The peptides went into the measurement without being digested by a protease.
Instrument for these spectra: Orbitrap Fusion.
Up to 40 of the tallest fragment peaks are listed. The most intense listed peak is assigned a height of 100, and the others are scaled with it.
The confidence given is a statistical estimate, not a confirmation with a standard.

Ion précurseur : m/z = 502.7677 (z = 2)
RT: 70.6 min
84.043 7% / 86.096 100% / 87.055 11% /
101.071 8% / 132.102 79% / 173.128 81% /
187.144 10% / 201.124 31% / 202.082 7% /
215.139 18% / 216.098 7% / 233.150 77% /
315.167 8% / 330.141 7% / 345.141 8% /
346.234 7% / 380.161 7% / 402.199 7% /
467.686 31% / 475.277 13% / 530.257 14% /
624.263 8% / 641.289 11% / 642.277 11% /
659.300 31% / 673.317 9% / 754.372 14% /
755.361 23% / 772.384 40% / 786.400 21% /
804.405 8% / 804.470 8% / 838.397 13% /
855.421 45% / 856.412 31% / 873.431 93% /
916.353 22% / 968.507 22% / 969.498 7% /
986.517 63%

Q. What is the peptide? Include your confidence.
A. SLNSQELTL
Confidence in the match: 99%

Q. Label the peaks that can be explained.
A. y1 at 132.102; y2 at 233.150; y3 at 346.234; y4 at 475.277; y7 at 804.405; b2 at 201.124; b3 at 315.167; b4 at 402.199; b5 at 530.257; b6 at 659.300; b7 at 772.384; b8 at 873.431; y2-H2O at 215.139; y7-H2O at 786.400; b6-H2O at 641.289; b6-NH3 at 642.277; b7-H2O at 754.372; b7-NH3 at 755.361; b8-H2O at 855.421; b8-NH3 at 856.412; a2 at 173.128; internal NS at 202.082; internal SQ at 216.098; internal NSQ at 330.141; internal SQE at 345.141; imm. E-H2O at 84.043; imm. L/I at 86.096; imm. N at 87.055; imm. Q at 101.071

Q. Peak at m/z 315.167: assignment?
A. The peak at m/z 315.167 is the ion b3, which here means the first 3 residues (SLN), charge 1+.

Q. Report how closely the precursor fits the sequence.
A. The calculated value is m/z 502.7666, and the resulting error is +2.2 ppm.